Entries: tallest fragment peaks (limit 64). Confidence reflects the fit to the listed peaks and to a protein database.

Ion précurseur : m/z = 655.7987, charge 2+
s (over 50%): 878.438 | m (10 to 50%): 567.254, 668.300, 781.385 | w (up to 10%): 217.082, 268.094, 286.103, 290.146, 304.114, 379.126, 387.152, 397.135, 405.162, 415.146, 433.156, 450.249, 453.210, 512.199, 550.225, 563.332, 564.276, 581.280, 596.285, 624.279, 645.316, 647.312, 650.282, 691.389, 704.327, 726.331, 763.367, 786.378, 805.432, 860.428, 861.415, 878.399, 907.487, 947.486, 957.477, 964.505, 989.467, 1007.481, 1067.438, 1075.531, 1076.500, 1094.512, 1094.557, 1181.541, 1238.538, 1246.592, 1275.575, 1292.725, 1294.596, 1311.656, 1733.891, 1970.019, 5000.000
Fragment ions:
b2: 217.082
STD-H2O internal: 286.103
y2: 290.146
STD internal: 304.114
a4: 405.162
b4-H2O: 415.146
b4: 433.156
y3: 453.210
b5-H2O: 512.199
y4-NH3: 550.225
y4: 567.254
y5: 668.300
PLTNYD internal: 704.327
b7-H2O: 726.331
y6-H2O: 763.367
y6: 781.385
y7-H2O: 860.428
y7-NH3: 861.415
y7: 878.438
y9-H2O: 1076.500
y9: 1094.512
y10: 1181.541
ID: ESTDPLTNYDR - firm, 99%
Modifications: none
Molecular formula: C54H83N15O23
Calculated monoisotopic mass: 1309.5786 Da
Precursor mass error: +3.2 ppm
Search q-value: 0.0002
From protein: Protein disulfide-isomerase (EDS130_LOCUS8120, A0A813XIN6)
Residues: 470-480
Precursor neutral mass: 1309.583 Da

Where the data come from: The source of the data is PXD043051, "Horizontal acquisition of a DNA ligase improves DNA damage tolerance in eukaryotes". Organism(s): Adineta vaga. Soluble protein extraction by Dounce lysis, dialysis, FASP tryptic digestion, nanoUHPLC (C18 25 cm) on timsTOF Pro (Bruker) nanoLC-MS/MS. Digestion protease: trypsin. Data acquired on timsTOF Pro.